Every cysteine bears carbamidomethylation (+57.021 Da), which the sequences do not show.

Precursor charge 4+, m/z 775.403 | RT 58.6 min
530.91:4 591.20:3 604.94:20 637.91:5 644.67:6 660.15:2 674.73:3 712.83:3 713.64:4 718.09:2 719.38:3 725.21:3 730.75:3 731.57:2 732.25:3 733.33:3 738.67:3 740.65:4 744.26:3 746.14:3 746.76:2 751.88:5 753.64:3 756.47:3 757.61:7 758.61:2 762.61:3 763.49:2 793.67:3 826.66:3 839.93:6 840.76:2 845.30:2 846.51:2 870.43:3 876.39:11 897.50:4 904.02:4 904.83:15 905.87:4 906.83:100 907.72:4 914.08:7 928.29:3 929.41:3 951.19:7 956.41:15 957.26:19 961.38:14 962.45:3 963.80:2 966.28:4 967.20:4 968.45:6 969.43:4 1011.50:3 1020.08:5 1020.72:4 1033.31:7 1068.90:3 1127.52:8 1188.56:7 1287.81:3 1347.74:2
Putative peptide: TEEMNQIDVQVPEVGDVVKGIVTKVEDK
Probability correct: 0.90
Modifications: none | Elemental formula: C133H224N34O48S | Explained intensity: 47% | Cleavages seen: 7 of 27 | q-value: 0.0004 | From protein: Small ribosomal subunit protein bS1 homolog (ypfD, P38494) | Position in protein: 2-29 | Protein's organism: Bacillus subtilis | Stretches of unproven order: T1-E2, E3-Q6, I7-D8, P12-V22, T23-K28
Ion assignments:
604.94,y17³⁺
719.38,y6
733.33,b6
906.83,y17²⁺
956.41,y18²⁺
957.26,y26³⁺
961.38,b8
962.45,b8 iso1
1020.08,y19²⁺
1188.56,b10

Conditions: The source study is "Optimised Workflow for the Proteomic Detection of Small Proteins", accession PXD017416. Sample species: Bacillus subtilis subsp. subtilis str. 168. Cells sonicated; optional small-protein enrichment on 8.5 nm pore styrene-divinylbenzene resin; TCEP/iodoacetamide; digestion with trypsin, Lys-C or Arg-C (RapiGest in main experiment); C18 tips; nanoLC C18 20 cm; top20 CID on Orbitrap Elite or top10 HCD on Q Exactive. The protein sample was treated with trypsin for digestion. MS/MS fragmentation: CID. Fragment masses are of low resolution, good to about 0.5 m/z.